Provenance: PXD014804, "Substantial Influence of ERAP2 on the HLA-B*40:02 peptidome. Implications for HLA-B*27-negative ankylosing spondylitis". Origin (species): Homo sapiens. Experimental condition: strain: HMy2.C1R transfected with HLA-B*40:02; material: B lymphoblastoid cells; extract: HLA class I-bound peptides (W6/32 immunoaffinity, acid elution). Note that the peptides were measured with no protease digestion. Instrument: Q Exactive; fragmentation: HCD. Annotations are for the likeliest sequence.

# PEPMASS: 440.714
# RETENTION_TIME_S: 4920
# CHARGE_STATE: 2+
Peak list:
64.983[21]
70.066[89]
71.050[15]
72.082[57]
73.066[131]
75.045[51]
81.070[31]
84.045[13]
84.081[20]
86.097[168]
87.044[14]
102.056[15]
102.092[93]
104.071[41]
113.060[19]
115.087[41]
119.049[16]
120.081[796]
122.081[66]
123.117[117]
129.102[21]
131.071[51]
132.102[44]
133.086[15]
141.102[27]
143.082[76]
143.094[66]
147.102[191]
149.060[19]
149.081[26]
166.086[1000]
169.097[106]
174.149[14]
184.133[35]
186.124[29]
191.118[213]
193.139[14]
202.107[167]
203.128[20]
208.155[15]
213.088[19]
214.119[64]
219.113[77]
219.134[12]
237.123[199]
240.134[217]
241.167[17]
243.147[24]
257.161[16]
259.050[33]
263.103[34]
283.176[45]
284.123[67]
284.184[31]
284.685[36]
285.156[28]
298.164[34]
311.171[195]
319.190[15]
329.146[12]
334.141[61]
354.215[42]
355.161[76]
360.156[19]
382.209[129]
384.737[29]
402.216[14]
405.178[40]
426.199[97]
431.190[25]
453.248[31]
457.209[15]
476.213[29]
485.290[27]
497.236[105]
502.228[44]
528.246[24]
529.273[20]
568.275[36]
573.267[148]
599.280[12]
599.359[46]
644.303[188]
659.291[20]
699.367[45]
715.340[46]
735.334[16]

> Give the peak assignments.
y1 +F = 166.086, y2 +A = 237.123, b2 +AF = 219.113, b3 +D = 334.141, b4 +P = 431.190, b5 +A = 502.228, b6 +A = 573.267, b7 +A = 644.303, b8 +A = 715.340, a2 = 191.118, internal AA-28 = 115.087, internal PA-28 = 141.102, internal AA = 143.082, internal PA = 169.097, internal DP = 213.088, internal AAA = 214.119, internal PAA = 240.134, internal FD = 263.103, internal DPA = 284.123, internal AAAA = 285.156, internal PAAA = 311.171, internal DPAA = 355.161, internal FDP = 360.156, internal PAAAA = 382.209, imm. P = 70.066, imm. F = 120.081

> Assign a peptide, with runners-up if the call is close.
AFDPAAAAF
P(correct): 99%